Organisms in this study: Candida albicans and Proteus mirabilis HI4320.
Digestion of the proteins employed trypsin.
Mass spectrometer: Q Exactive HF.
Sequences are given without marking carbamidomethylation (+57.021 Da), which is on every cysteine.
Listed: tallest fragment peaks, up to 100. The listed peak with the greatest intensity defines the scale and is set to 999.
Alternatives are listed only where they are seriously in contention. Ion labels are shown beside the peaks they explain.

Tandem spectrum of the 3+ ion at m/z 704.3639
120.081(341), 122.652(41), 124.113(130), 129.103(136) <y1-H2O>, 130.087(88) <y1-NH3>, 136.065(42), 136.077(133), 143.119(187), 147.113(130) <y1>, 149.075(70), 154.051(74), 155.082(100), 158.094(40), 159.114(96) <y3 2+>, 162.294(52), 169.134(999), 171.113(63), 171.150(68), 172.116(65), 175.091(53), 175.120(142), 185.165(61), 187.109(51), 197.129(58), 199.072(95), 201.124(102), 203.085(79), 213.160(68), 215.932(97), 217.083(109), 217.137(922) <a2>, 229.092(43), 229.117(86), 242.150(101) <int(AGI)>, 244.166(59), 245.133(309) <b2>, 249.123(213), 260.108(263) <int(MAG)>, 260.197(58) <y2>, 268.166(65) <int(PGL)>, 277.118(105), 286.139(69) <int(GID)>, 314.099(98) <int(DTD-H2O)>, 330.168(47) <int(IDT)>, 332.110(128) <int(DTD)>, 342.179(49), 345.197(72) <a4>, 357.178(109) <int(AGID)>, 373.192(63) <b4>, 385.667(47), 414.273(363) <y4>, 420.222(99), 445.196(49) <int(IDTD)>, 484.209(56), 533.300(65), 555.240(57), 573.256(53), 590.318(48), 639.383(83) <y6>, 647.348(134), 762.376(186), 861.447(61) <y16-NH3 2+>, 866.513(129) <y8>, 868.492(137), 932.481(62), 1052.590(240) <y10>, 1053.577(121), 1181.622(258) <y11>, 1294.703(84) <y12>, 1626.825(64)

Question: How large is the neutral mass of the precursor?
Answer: Neutral mass = 3 × (m/z − 1.00728) = 2110.070 Da.

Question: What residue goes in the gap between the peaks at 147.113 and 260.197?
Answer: Difference 113.084, in line with leucine or isoleucine (L/I) (residue mass 113.084).

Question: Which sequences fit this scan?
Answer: IMAGIDTDIEGEARPQPGLK (very strong)

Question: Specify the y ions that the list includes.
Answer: y1, y2, y3, y4, y6, y8, y10, y11 and y12.